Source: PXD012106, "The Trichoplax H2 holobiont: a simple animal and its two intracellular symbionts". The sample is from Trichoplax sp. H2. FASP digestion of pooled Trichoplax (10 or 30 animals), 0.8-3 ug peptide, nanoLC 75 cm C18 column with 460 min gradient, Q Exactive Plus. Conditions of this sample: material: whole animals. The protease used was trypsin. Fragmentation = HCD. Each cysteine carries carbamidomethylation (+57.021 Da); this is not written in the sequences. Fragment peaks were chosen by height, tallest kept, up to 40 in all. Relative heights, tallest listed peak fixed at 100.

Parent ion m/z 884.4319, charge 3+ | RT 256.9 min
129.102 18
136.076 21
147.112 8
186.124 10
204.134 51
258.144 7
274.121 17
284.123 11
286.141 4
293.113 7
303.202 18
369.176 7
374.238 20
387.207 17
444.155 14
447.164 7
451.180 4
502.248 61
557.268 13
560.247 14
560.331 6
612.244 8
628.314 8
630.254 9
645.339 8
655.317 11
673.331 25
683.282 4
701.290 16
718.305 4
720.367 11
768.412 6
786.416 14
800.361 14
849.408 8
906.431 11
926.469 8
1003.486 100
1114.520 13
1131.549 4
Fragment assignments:
129.102	y1-H2O
136.076	immonium Y
147.112	y1
186.124	y2-H2O
204.134	y2
258.144	int SVA
274.121	int CL
284.123	int PGE
293.113	int YE
303.202	y3
374.238	y4
387.207	int CLI
444.155	int PGEC
447.164	b4
451.180	int GTYE
502.248	y10++
557.268	y11-H2O++
560.247	b5
630.254	int PGECSV
645.339	a6
655.317	b6-H2O
673.331	b6
720.367	y7
768.412	b7-H2O
786.416	b7
849.408	y8
906.431	y9
926.469	b9-H2O
1003.486	y10
1114.520	y11-NH3
1131.549	y11
Peptide call: TGQCLIIGTYENGIQPGECSVAVGK
P(correct): 99%
Close rivals: none in contention
Formula: C112H183N31O39S2
Mass error: +0.3 ppm
Matched intensity: 88%
Backbone bonds with an ion: 13 of 24
Observed mass: 2650.274 Da
Order not shown by the fragments: T1-C4, G8-I14, C19-V21